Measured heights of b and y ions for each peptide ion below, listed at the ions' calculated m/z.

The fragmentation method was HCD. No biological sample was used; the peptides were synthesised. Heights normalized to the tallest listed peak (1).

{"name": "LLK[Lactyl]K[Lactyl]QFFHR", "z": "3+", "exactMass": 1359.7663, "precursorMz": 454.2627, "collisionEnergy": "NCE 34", "peak_mz": [175.12, 227.18, 312.18, 314.21, 427.29, 459.25, 467.75, 567.81, 606.31, 734.37, 934.49, 1134.61], "int": [0.93, 0.15, 0.67, 0.35, 0.19, 0.64, 0.15, 0.44, 0.98, 0.80, 1.00, 0.07], "ann": ["y1", "b2", "y2", "b4++", "b3", "y3", "y6++", "y7++", "y4", "y5", "y6", "y7"]}

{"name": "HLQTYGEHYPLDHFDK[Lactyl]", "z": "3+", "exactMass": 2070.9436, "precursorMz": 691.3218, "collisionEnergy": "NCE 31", "peak_mz": [110.07, 219.13, 251.15, 334.16, 379.21, 415.20, 423.70, 472.23, 480.26, 481.23, 483.73, 565.26, 613.78, 618.29, 643.32, 700.34, 727.84, 733.32, 796.37, 796.85, 829.38, 846.40, 847.38, 911.41, 927.42, 943.45, 966.44, 967.95, 1106.52, 1129.51, 1454.67], "int": [1.00, 0.15, 0.35, 0.09, 0.01, 0.01, 0.02, 0.02, 0.03, 0.09, 0.44, 0.18, 0.01, 0.15, 0.03, 0.01, 0.06, 0.05, 0.01, 0.09, 0.38, 0.03, 0.07, 0.01, 0.07, 0.37, 0.07, 0.06, 0.09, 0.08, 0.02], "ann": ["y1++", "y1", "b2", "y2", "b3", "b7++", "y6++", "y7++", "b4", "y3", "b8++", "b9++", "b10++", "y4", "b5", "b6", "b12++", "y5", "b13++", "y12++", "b7", "y6", "y13++", "y14++", "b15++", "y7", "b8", "y15++", "y8", "b9", "b12"]}

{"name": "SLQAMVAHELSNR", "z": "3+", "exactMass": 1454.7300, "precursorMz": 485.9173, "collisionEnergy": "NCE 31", "peak_mz": [175.12, 201.12, 289.16, 329.18, 376.19, 378.19, 400.22, 413.71, 419.72, 463.25, 489.28, 528.77, 531.26, 564.28, 618.32, 628.31, 641.32, 755.38, 826.42, 925.48, 1056.53, 1127.56], "int": [0.65, 0.85, 0.02, 0.25, 0.18, 0.73, 0.13, 0.61, 0.01, 0.60, 0.33, 0.33, 0.02, 0.85, 0.75, 0.31, 0.06, 0.78, 1.00, 0.22, 0.20, 0.07], "ann": ["y1", "b2", "y2", "b3", "y3", "y6++", "b4", "y7++", "b8++", "y8++", "y4", "y9++", "b5", "y10++", "y5", "y11++", "b12++", "y6", "y7", "y8", "y9", "y10"]}

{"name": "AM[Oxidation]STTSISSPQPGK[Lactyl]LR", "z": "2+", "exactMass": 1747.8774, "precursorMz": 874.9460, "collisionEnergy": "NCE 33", "peak_mz": [175.12, 219.08, 288.20, 306.11, 407.16, 488.32, 508.21, 545.34, 595.24, 642.39, 770.45, 867.50, 954.54, 1041.57, 1154.65, 1241.68, 1342.73, 1443.78, 1530.81], "int": [0.09, 0.18, 0.06, 0.06, 0.02, 0.01, 0.01, 0.02, 0.01, 0.35, 0.04, 0.62, 0.33, 1.00, 0.26, 0.35, 0.23, 0.07, 0.15], "ann": ["y1", "b2", "y2", "b3", "b4", "y3", "b5", "y4", "b6", "y5", "y6", "y7", "y8", "y9", "y10", "y11", "y12", "y13", "y14"]}

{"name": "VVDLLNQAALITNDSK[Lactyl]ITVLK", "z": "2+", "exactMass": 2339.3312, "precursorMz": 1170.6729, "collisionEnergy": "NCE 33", "peak_mz": [147.11, 199.14, 260.20, 314.17, 359.27, 427.26, 460.31, 540.34, 573.40, 654.38, 773.51, 782.44, 853.48, 860.55, 924.51, 975.57, 1037.60, 1089.61, 1190.66, 1303.75, 1416.83, 1487.87, 1558.91, 1686.96, 1801.01], "int": [0.10, 0.15, 0.20, 1.00, 0.08, 0.31, 0.39, 0.10, 0.19, 0.05, 0.08, 0.09, 0.10, 0.17, 0.07, 0.10, 0.03, 0.16, 0.53, 0.34, 0.23, 0.24, 0.19, 0.04, 0.09], "ann": ["y1", "b2", "y2", "b3", "y3", "b4", "y4", "b5", "y5", "b6", "y6", "b7", "b8", "y7", "b9", "y8", "b10", "y9", "y10", "y11", "y12", "y13", "y14", "y15", "y16"]}

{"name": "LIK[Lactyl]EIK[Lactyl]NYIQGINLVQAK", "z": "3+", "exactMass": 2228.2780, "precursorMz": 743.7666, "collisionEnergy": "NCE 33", "peak_mz": [147.11, 218.15, 227.18, 346.21, 427.29, 435.27, 445.28, 485.79, 492.29, 542.33, 556.33, 558.36, 573.82, 630.37, 669.42, 672.40, 722.91, 785.49, 842.51, 869.53, 893.01, 970.57, 983.58, 1083.65, 1146.64, 1246.72, 1259.72, 1360.76, 1444.80], "int": [0.16, 0.18, 0.18, 0.45, 0.42, 0.23, 0.40, 0.02, 0.11, 0.02, 0.59, 0.14, 0.31, 0.02, 0.42, 0.45, 0.03, 0.14, 1.00, 0.31, 0.04, 0.83, 0.38, 0.32, 0.37, 0.05, 0.03, 0.04, 0.02], "ann": ["y1", "y2", "b2", "y3", "b3", "b6++", "y4", "y9++", "b7++", "y10++", "b4", "y5", "b8++", "b9++", "b5", "y6", "b11++", "y7", "y8", "b6", "b14++", "y9", "b7", "y10", "b8", "y11", "b9", "y12", "b11"]}

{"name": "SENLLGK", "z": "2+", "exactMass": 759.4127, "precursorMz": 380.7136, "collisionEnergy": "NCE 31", "peak_mz": [147.11, 204.13, 217.08, 272.68, 317.22, 331.12, 430.30, 444.21, 544.35, 557.29, 614.31, 673.39], "int": [0.63, 0.81, 0.56, 0.01, 0.41, 0.21, 0.23, 0.07, 1.00, 0.02, 0.01, 0.11], "ann": ["y1", "y2", "b2", "y5++", "y3", "b3", "y4", "b4", "y5", "b5", "b6", "y6"]}

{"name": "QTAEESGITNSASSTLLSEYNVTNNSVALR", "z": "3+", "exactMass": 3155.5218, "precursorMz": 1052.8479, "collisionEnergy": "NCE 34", "peak_mz": [175.12, 230.11, 288.20, 301.15, 359.24, 430.19, 458.31, 545.34, 559.24, 646.27, 659.38, 773.43, 816.37, 874.47, 973.54, 1087.59, 1118.50, 1250.65, 1379.69, 1466.72, 1579.81, 1692.89], "int": [0.57, 0.15, 0.17, 0.06, 0.38, 0.11, 0.13, 0.19, 0.08, 0.08, 0.11, 0.28, 0.22, 1.00, 0.23, 0.49, 0.07, 0.49, 0.23, 0.54, 0.17, 0.07], "ann": ["y1", "b2", "y2", "b3", "y3", "b4", "y4", "y5", "b5", "b6", "y6", "y7", "b8", "y8", "y9", "y10", "b11", "y11", "y12", "y13", "y14", "y15"]}

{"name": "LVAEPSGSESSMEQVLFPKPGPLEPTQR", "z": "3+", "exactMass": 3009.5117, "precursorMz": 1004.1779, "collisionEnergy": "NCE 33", "peak_mz": [175.12, 213.16, 284.20, 303.18, 501.28, 994.53, 1219.68, 1251.12, 1299.65, 1366.75, 1479.83, 1578.90], "int": [0.70, 1.00, 0.52, 0.63, 0.36, 0.91, 0.81, 0.30, 0.99, 0.41, 0.33, 0.26], "ann": ["y1", "b2", "b3", "y2", "y4", "y9", "y11", "y23++", "y24++", "y12", "y13", "y14"]}

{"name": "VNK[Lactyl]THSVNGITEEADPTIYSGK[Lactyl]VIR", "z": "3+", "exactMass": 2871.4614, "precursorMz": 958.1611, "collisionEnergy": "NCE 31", "peak_mz": [175.12, 214.12, 258.14, 288.20, 387.27, 414.23, 447.76, 504.30, 515.28, 554.82, 587.39, 603.35, 612.32, 644.41, 652.34, 696.38, 731.44, 739.37, 741.37, 776.88, 838.44, 894.50, 933.45, 989.99, 1007.59, 1009.51, 1067.55, 1108.64, 1143.55, 1205.69, 1320.72, 1391.75, 1481.72, 1520.80, 1649.84], "int": [0.51, 0.07, 0.15, 0.24, 0.05, 0.14, 0.02, 0.03, 0.11, 0.08, 0.03, 0.22, 0.04, 0.25, 0.13, 0.09, 0.48, 0.25, 0.03, 0.01, 0.28, 1.00, 0.01, 0.02, 0.37, 0.02, 0.11, 0.24, 0.09, 0.95, 0.18, 0.08, 0.01, 0.03, 0.01], "ann": ["y1", "b2", "b4++", "y2", "y3", "b3", "y7++", "y8++", "b4", "y9++", "y4", "y10++", "b11++", "y5", "b5", "y12++", "y6", "b6", "b13++", "b14++", "b7", "y7", "b17++", "b18++", "y8", "b9", "y19++", "y9", "b21++", "y10", "y11", "y12", "b13", "y13", "y14"]}

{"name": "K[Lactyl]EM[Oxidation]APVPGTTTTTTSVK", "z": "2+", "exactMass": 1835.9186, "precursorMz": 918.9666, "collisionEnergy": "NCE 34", "peak_mz": [147.11, 330.17, 477.20, 535.31, 547.29, 548.24, 744.36, 838.45, 939.50, 996.52, 1093.57, 1192.64, 1289.69, 1360.73], "int": [0.07, 0.32, 0.63, 0.07, 0.03, 0.23, 0.11, 0.06, 0.04, 0.04, 1.00, 0.06, 0.65, 0.08], "ann": ["y1", "b2", "b3", "y5", "y11++", "b4", "b6", "y8", "y9", "y10", "y11", "y12", "y13", "y14"]}

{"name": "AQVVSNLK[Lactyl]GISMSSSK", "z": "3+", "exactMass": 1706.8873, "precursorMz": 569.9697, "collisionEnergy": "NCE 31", "peak_mz": [147.11, 161.09, 200.10, 234.14, 299.17, 313.64, 321.18, 370.19, 398.24, 408.21, 456.76, 485.27, 498.76, 539.25, 585.33, 599.31, 612.32, 626.28, 705.37, 712.40, 739.37, 796.39, 912.51, 969.54, 996.50, 1082.62, 1109.59, 1223.63, 1310.66, 1409.73], "int": [0.13, 0.01, 0.67, 0.08, 0.33, 0.01, 0.12, 0.04, 0.10, 0.16, 0.01, 0.07, 0.11, 0.20, 0.01, 0.04, 0.02, 0.53, 0.02, 0.27, 0.10, 1.00, 0.03, 0.04, 0.21, 0.01, 0.01, 0.01, 0.02, 0.01], "ann": ["y1", "y3++", "b2", "y2", "b3", "y6++", "y3", "y7++", "b4", "y4", "b8++", "b5", "y9++", "y5", "b11++", "b6", "y11++", "y6", "y13++", "b7", "y7", "y8", "b8", "b9", "y9", "b10", "y10", "y11", "y12", "y13"]}